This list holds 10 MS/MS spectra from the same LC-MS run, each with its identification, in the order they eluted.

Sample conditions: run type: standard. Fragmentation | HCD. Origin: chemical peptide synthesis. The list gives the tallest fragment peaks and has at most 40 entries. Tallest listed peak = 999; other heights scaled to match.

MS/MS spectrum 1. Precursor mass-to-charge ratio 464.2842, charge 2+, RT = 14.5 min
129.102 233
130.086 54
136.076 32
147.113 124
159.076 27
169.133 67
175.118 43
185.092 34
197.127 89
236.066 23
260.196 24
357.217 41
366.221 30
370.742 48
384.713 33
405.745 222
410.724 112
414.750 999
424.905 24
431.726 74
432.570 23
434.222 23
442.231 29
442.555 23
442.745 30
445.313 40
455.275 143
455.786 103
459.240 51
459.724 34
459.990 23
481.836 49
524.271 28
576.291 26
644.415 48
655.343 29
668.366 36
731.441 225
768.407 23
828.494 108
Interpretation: VPSAQGKLK - 99%
Formula: C41H74N12O12
Error: -1.2 ppm
What each peak is: 129.102 y1-H2O+, 130.086 y1-NH3+, 147.113 y1+, 159.076 SA internal, 169.133 a2+, 185.092 PS internal, 197.127 b2+, 260.196 y2+, 357.217 y7-H2O++, 366.221 y7++, 405.745 y8-H2O++, 414.750 y8++, 445.313 y4+, 455.275 p-H2O++, 644.415 y6+, 668.366 b7+, 731.441 y7+, 828.494 y8+

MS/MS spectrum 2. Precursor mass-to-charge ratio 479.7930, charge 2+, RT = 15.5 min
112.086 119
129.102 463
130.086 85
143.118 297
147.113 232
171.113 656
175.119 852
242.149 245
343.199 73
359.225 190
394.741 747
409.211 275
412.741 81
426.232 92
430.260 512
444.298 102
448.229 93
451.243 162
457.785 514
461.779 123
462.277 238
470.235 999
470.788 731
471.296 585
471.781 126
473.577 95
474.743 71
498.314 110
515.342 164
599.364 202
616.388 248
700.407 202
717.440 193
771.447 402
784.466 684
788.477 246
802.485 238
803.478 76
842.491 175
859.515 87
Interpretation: VAATTAIRR - 99%
Formula: C40H75N15O12
Error: -0.5 ppm
What each peak is: 112.086 imm(R-NH3), 143.118 a2+, 171.113 b2+, 175.119 y1+, 242.149 b3+, 343.199 b4+, 359.225 y6++, 394.741 y7++, 426.232 b5-H2O+, 430.260 y8++, 444.298 y3+, 470.788 p-H2O++, 498.314 y4-NH3+, 515.342 y4+, 599.364 y5-NH3+, 616.388 y5+, 700.407 y6-NH3+, 717.440 y6+, 771.447 y7-NH3+, 784.466 b8+, 788.477 y7+, 842.491 y8-NH3+, 859.515 y8+

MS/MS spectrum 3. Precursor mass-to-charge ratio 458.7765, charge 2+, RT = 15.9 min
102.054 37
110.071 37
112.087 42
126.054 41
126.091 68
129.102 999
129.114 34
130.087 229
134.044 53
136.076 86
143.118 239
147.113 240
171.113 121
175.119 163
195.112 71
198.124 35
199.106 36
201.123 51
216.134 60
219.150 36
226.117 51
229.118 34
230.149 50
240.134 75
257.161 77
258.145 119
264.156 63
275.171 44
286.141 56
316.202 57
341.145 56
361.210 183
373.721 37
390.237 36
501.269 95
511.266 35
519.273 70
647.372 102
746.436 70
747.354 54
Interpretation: GIVKESGVK - 99%
Formula: C40H73N11O13
Error: -0.5 ppm
What each peak is: 102.054 imm(E), 129.102 y1-H2O+, 130.087 y1-NH3+, 143.118 a2+, 147.113 y1+, 171.113 b2+, 373.721 y7++, 390.237 y4+, 501.269 y5-H2O+, 519.273 y5+, 647.372 y6+, 746.436 y7+

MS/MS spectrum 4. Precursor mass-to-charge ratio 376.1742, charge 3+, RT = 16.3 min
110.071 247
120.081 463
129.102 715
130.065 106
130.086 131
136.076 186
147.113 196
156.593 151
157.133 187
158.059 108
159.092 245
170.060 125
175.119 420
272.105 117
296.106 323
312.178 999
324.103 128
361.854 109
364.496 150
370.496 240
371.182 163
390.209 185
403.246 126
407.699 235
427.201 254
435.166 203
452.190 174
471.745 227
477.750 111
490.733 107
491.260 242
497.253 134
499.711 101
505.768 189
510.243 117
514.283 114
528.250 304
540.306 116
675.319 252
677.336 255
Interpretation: KC[Carbamidomethyl]YFTDHR - 99%
Formula: C49H71N15O14S
Error: -1.6 ppm
What each peak is: 110.071 imm(H), 120.081 imm(F), 136.076 imm(Y), 156.593 y2++, 175.119 y1+, 272.105 b2-NH3+, 296.106 C[Carbamidomethyl]Y-CO internal, 312.178 y2+, 324.103 C[Carbamidomethyl]Y internal, 370.496 p-NH3+++, 427.201 y3+, 435.166 b3-NH3+, 452.190 b3+, 499.711 y7++, 510.243 y4-H2O+, 528.250 y4+, 675.319 y5+

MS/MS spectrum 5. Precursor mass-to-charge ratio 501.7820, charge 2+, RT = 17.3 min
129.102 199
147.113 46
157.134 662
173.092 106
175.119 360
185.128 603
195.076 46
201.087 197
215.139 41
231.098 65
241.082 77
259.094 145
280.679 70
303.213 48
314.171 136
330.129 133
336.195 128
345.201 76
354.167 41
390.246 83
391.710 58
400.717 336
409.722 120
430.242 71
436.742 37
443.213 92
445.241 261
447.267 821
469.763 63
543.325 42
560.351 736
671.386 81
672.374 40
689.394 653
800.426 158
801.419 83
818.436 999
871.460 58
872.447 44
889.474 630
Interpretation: LAEELGSKR - 99%
Formula: C42H75N13O15
Error: -1.1 ppm
What each peak is: 157.134 a2+, 173.092 AE-CO internal, 175.119 y1+, 185.128 b2+, 201.087 AE internal, 231.098 EE-CO internal, 241.082 EE-H2O internal, 259.094 EE internal, 280.679 y5++, 303.213 y2+, 314.171 b3+, 330.129 AEE internal, 336.195 y6-H2O++, 345.201 y6++, 390.246 y3+, 400.717 y7-H2O++, 409.722 y7++, 430.242 y4-NH3+, 443.213 b4+, 445.241 y8++, 447.267 y4+, 543.325 y5-NH3+, 560.351 y5+, 671.386 y6-H2O+, 689.394 y6+, 800.426 y7-H2O+, 818.436 y7+, 871.460 y8-H2O+, 872.447 y8-NH3+, 889.474 y8+

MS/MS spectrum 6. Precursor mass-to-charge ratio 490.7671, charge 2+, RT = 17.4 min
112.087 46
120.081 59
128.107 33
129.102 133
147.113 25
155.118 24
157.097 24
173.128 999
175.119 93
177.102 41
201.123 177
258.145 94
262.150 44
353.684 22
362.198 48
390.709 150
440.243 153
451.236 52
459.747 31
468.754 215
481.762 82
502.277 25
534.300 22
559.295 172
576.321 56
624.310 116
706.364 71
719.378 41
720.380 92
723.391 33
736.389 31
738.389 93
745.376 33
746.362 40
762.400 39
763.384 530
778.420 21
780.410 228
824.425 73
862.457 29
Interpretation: TVGFGTRSR - 99%
Formula: C41H69N15O13
Error: -0.3 ppm
What each peak is: 112.087 imm(R-NH3), 120.081 imm(F), 129.102 VG-CO internal, 157.097 VG internal, 173.128 a2+, 175.119 y1+, 201.123 b2+, 258.145 b3+, 262.150 y2+, 353.684 y6-NH3++, 362.198 y6++, 390.709 y7++, 440.243 y8++, 481.762 p-H2O++, 502.277 y4-NH3+, 559.295 y5-NH3+, 576.321 y5+, 706.364 y6-NH3+, 719.378 b7+, 723.391 y6+, 762.400 y7-H2O+, 763.384 y7-NH3+, 780.410 y7+, 862.457 y8-NH3+

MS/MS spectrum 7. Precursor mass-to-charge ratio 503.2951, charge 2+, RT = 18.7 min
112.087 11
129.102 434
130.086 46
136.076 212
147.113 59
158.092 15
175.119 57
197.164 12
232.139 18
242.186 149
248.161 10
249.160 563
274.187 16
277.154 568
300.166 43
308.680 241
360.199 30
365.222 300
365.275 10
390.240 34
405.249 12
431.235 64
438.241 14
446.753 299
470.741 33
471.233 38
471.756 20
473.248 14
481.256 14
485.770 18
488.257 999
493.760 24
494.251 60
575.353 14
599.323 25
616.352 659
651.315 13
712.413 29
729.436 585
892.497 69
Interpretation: LYLKGAQGR - 99%
Formula: C45H76N14O12
Error: -1.1 ppm
What each peak is: 112.087 imm(R-NH3), 136.076 imm(Y), 158.092 y1-NH3+, 175.119 y1+, 232.139 y2+, 242.186 LK internal, 249.160 a2+, 277.154 b2+, 300.166 y6-NH3++, 308.680 y6++, 360.199 y3+, 365.222 y7++, 390.240 b3+, 405.249 YLK internal, 431.235 y4+, 438.241 y8-NH3++, 446.753 y8++, 471.233 y5-NH3+, 488.257 y5+, 575.353 b5+, 599.323 y6-NH3+, 616.352 y6+, 712.413 y7-NH3+, 729.436 y7+, 892.497 y8+

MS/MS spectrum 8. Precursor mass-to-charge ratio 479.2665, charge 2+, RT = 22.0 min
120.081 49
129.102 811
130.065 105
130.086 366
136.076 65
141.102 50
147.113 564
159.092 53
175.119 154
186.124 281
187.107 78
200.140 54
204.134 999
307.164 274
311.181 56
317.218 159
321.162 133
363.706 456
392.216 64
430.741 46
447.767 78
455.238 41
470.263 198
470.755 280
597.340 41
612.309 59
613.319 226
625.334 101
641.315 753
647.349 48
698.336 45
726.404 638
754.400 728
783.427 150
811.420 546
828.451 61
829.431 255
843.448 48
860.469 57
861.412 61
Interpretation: PGRGSWLGK - 99%
Formula: C43H68N14O11
Error: -0.8 ppm
What each peak is: 129.102 y1-H2O+, 130.086 y1-NH3+, 147.113 y1+, 159.092 imm(W), 186.124 y2-H2O+, 187.107 y2-NH3+, 204.134 y2+, 311.181 b3+, 317.218 y3+, 321.162 b6++, 430.741 y8++, 455.238 b5+, 470.263 p-H2O++, 470.755 p-NH3++, 613.319 a6+, 641.315 b6+, 647.349 y6+, 726.404 a7+, 754.400 b7+, 783.427 a8+, 811.420 b8+, 843.448 y8-NH3+, 860.469 y8+

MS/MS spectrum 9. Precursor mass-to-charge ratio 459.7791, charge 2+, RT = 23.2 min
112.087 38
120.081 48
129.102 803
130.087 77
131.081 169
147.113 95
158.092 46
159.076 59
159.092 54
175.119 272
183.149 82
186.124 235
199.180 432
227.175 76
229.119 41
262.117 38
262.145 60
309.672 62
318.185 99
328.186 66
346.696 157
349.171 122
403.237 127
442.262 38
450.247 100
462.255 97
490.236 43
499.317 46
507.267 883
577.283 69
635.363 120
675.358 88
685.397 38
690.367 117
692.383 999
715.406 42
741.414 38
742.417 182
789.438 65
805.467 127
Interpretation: LLGKGGFAR - 99%
Formula: C42H71N13O10
Error: -1.1 ppm
What each peak is: 112.087 imm(R-NH3), 120.081 imm(F), 158.092 y1-NH3+, 175.119 y1+, 186.124 GK internal, 199.180 a2+, 227.175 b2+, 262.117 GGF internal, 309.672 y6-NH3++, 318.185 y6++, 346.696 y7++, 403.237 y8++, 450.247 y4+, 490.236 y5-NH3+, 507.267 y5+, 635.363 y6+, 675.358 y7-NH3+, 692.383 y7+, 805.467 y8+

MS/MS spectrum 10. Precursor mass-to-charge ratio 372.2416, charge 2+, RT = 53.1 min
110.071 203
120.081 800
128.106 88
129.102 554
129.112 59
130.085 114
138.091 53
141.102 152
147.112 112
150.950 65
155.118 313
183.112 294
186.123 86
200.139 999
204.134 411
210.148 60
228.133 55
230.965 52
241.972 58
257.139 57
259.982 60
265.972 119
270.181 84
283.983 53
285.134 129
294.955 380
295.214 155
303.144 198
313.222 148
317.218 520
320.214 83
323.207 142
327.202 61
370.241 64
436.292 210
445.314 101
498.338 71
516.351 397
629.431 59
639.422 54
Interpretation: NIAKLGK - 99%
Formula: C33H62N10O9
Error: -2.0 ppm
What each peak is: 129.102 y1-H2O+, 130.085 y1-NH3+, 147.112 y1+, 186.123 y2-H2O+, 200.139 a2+, 204.134 y2+, 228.133 b2+, 313.222 IAK internal, 317.218 y3+, 445.314 y4+, 516.351 y5+, 629.431 y6+